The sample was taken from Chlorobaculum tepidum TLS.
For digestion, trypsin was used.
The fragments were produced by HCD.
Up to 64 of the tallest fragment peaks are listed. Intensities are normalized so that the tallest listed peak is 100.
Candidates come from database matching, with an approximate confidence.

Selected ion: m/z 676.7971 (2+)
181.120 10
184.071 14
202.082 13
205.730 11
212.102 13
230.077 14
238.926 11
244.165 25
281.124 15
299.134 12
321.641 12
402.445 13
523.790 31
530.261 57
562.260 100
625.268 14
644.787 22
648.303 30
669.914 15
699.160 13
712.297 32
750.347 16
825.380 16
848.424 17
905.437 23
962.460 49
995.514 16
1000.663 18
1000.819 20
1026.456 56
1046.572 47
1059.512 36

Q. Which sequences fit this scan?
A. NDPGGSLSM(ox)SM(ox)PK (99%)

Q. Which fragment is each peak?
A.
ion	m/z
y11++	562.26
y11-CH4SO++	530.26
y10	1026.46
y10-CH4SO	962.46
y11-CH4SO	1059.51
y6	712.30
y6-CH4SO	648.30
y2	244.17
y9-CH4SO	905.44
y7	825.38
b2	230.08
y5	625.27
a2	202.08
internal PGG	212.10
a3	299.13

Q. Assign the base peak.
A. m/z 562.260 is y11++: the last 11 residues (PGGSLSMSMPK), charge 2+.